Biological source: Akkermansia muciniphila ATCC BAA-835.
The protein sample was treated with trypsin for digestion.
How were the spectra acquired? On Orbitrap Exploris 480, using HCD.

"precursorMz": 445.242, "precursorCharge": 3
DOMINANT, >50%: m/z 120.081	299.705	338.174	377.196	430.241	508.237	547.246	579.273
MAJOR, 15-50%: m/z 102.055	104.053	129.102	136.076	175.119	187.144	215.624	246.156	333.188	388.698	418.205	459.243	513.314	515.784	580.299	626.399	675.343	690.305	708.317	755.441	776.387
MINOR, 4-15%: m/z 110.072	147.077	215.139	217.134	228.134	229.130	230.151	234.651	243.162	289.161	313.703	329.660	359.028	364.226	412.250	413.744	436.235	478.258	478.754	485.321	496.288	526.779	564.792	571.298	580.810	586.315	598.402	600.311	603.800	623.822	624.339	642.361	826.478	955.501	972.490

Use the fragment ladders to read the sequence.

The precursor ion (m/z 445.242, charge 3+) has a neutral mass of 1332.704 Da.

y ladder from the C-terminus, baseline water + proton = 19.018:
y1 175.119: +156.101 = R
y2 246.156: +71.037 = A
y3 377.196: +131.040 = M
y4 508.237: +131.041 = M
y5 579.273: +71.036 = A
y6 708.317: +129.044 = E
Mass difference, last y ion to MH+: 625.39 = a gap that this step does not resolve

b series, N-terminal end first, starting from the mass of a proton (1.007):
b ion 513.314: +512.307 = a gap that this step does not resolve
b ion 626.399: +113.085 = L/I
b ion 755.441: +129.042 = E
b ion 826.478: +71.037 = A

The steps fix <512.307>LEAMMAR, where a mass stands for residues that they leave open. L = Leu or Ile.

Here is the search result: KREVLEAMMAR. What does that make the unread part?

Gap 512.307 -> KREV (512.307)
The peptide's calculated mass is 1332.701 Da.

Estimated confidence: near certain
Ion assignments:
102.06 Imm-E
104.05 Imm-M
175.12 y1
229.13 y2-NH3
246.16 y2
313.70 b5^2
377.20 y3
413.74 b7^2
485.32 a4
496.29 b4-NH3
508.24 y4
513.31 b4
571.30 b10-H2O^2
579.27 y5
580.30 b10^2
598.40 a5
626.40 b5
690.31 y6-H2O
708.32 y6
755.44 b6
826.48 b7